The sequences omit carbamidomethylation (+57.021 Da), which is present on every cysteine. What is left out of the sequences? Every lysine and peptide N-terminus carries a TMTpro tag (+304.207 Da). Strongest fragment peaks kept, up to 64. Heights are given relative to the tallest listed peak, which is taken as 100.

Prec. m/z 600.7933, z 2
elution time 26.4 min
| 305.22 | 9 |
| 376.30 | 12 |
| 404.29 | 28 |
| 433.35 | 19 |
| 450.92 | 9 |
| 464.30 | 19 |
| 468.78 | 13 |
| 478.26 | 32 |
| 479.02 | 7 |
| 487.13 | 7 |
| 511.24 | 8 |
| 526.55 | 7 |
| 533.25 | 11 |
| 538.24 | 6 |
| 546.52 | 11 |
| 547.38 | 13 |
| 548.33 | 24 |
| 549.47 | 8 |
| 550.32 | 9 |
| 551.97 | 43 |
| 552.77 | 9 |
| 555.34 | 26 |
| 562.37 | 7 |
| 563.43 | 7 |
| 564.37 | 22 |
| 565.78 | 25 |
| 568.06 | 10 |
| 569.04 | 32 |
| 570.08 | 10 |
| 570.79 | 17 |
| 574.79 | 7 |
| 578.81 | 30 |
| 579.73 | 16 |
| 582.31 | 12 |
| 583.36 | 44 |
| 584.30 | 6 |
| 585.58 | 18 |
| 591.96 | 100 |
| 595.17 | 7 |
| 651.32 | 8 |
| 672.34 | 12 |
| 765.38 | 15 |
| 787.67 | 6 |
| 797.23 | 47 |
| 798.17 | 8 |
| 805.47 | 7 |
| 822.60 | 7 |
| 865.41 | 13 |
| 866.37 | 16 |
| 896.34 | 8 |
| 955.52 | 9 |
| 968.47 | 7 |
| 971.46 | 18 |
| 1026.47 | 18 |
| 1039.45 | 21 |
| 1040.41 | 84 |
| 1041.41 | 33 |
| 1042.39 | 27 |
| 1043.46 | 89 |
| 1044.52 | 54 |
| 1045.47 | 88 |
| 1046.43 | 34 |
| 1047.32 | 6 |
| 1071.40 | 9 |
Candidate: VCSNTCR
P(correct): 98%
Elemental formula: C40[13C]7H82N14[15N]2O16S2
Mass error: +0.7 ppm
Precursor neutral mass: 1199.572 Da
Residues the ladder does not order: none
Matched peaks: 591.96 p-H2O++; 797.23 y6; 404.29 b1; 564.37 b2; 1026.47 b6; 866.37 b5; 765.38 b4; 376.30 a1; 533.25 y4-NH3; 550.32 y4; 798.17 y6 isotope; 651.32 b3

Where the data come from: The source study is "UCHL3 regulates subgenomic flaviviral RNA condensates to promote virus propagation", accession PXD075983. This one is from Homo sapiens. The digesting enzyme was trypsin. The mass spectrometer used was Q Exactive HF, with CID as the fragmentation method. Fragments were measured at unit resolution, so match them within 0.5 m/z.